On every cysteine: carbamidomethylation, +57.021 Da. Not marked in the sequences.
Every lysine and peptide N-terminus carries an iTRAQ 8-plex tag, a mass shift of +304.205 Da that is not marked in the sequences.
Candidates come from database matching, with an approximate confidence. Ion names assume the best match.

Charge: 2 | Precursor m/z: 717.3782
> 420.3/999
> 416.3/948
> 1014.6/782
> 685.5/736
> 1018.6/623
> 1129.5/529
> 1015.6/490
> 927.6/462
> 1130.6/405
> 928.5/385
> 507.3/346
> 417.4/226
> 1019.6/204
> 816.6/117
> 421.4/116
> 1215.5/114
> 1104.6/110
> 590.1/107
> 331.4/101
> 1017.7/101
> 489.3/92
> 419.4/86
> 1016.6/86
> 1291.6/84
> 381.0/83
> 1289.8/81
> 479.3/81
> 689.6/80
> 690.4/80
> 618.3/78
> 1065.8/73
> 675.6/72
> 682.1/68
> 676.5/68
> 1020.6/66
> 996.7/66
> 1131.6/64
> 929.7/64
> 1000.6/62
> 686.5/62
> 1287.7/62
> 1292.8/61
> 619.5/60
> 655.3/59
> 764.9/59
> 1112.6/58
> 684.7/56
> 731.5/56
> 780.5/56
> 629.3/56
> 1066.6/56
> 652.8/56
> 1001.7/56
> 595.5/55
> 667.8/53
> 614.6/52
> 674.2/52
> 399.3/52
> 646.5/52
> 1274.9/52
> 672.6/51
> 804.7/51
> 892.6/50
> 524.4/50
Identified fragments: y4-NH3+ 399.3, y4+ 416.3, y4+ 13C 417.4, b1+ 420.3, b1+ 13C 421.4, a2+ 479.3, b2-H2O+ 489.3, b2+ 507.3, y6+ 618.3, a4+ 675.6, b4-H2O+ 685.5, y7+ 731.5, b5+ 816.6, y9+ 927.6, y10-H2O+ 996.7, b7-H2O+ 1000.6, y10+ 1014.6, y10+ 13C 1015.6, b7+ 1018.6, b7+ 13C 1019.6
Best match: DSPVLSN(deam)SGPR - 95%
Modified residues: deamidation on N7 | Calculated mass: 1432.7465 Da | Precursor error: -3.2 ppm | Intensity explained: 62% | Bond coverage: 5 of 10 | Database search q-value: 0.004 | Source protein: Endoplasmic reticulum transmembrane helix translocase (Atp13a1, A6KAB6) | Location: 892-902 | Observed mass: 1432.742 Da

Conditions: Species sampled: Rattus rattus. Recorded for this sample: material: INS-1E insulinoma cells; strain: INS-1E. Proteins were subjected to digestion with trypsin. MS/MS on LTQ Orbitrap Velos, fragmentation by CID. Low-resolution MS/MS; allow 0.5 m/z on fragment masses.